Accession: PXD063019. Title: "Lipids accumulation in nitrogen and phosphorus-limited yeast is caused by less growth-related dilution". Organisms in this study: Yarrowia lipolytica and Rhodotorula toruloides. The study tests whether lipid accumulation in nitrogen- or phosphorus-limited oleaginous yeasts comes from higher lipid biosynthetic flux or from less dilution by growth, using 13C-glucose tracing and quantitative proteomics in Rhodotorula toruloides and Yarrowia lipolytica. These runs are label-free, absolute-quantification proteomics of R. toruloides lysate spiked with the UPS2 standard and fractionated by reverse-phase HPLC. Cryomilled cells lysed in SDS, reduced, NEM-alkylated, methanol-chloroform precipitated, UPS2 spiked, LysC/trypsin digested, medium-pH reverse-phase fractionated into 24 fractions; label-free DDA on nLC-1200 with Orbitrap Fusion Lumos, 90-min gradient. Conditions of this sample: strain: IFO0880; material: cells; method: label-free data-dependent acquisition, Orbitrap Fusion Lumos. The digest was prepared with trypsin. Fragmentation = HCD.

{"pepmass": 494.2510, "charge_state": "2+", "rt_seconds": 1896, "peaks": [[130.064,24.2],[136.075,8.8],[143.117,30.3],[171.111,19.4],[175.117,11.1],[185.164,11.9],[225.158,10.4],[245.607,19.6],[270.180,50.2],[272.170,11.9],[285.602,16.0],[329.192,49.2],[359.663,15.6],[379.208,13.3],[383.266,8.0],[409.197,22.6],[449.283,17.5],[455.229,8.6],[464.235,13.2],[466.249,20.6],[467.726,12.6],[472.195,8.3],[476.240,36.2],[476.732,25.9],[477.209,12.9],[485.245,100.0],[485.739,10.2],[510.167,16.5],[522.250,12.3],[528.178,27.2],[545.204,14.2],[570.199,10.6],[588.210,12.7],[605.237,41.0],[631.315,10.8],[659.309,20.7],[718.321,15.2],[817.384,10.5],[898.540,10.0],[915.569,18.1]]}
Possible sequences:
* GLVLDHGPR with an aluminium ion in place of three protons (+23.958 Da); the site is not settled, 90%
Observed mass: 986.487 Da
Peak assignments: 485.25 = precursor-H2O++, 270.18 = b3, 329.19 = y3, 605.24 = y5, 143.12 = a2, 409.20 = y7++, 659.31 = b6, 466.25 = y4, 171.11 = b2, 359.66 = y6++, 718.32 = y6, 588.21 = y5-NH3, 522.25 = b5, 272.17 = y2, 175.12 = y1, 631.32 = a6, 817.38 = y7, 485.74 = precursor-NH3++, 383.27 = b4